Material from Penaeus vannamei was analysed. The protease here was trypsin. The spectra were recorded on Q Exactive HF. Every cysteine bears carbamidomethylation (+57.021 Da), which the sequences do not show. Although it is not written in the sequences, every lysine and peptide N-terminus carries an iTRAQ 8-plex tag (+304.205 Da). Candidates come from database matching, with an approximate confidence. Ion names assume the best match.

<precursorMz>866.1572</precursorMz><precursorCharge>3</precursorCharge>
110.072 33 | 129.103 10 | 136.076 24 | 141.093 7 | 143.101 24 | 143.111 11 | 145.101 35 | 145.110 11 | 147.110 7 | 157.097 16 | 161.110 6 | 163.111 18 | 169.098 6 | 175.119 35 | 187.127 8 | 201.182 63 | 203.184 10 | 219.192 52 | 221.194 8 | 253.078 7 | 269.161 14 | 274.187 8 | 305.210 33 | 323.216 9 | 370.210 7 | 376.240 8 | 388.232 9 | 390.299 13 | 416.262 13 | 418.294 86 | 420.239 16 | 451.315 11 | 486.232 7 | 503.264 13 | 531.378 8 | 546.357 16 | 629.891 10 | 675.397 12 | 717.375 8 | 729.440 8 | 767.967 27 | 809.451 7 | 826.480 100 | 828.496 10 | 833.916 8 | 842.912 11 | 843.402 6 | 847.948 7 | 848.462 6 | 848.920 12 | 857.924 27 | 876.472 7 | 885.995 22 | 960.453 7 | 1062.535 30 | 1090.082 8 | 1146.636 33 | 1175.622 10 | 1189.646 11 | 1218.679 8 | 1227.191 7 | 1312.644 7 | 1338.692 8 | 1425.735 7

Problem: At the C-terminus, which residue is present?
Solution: Arginine, symbol R.

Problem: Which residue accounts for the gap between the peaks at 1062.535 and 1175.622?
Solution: That is a gap of 113.087, so it matches leucine or isoleucine (L/I) (residue mass 113.084).

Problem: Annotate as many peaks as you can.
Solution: 175.12 = y1; 416.26 = y3; 826.48 = y7; 629.89 = y8++; 767.97 = y10++; 1090.08 = y16++; 418.29 = b1; 546.36 = b2; 675.40 = b3; 876.47 = b5; 1062.54 = b7; 1175.62 = b8; 1338.69 = b9; 886.00 = b10++; 809.45 = y7-NH3; 390.30 = a1; 169.10 = int. PA; 136.08 = imm. Y

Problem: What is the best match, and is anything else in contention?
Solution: LQESNADLYKPALEQIR (firm, 99%)

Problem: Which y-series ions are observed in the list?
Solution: y1, y3, y7, y8, y10 and y16.

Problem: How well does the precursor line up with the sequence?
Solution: Calculated m/z: 866.1567; error: +0.6 ppm.

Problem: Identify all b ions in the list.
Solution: b1, b2, b3, b5, b7, b8, b9 and b10.

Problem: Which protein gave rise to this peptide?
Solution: 26S proteasome non-ATPase regulatory subunit 2 (C7M84_001761, A0A3R7N7T1), residues 46 to 62.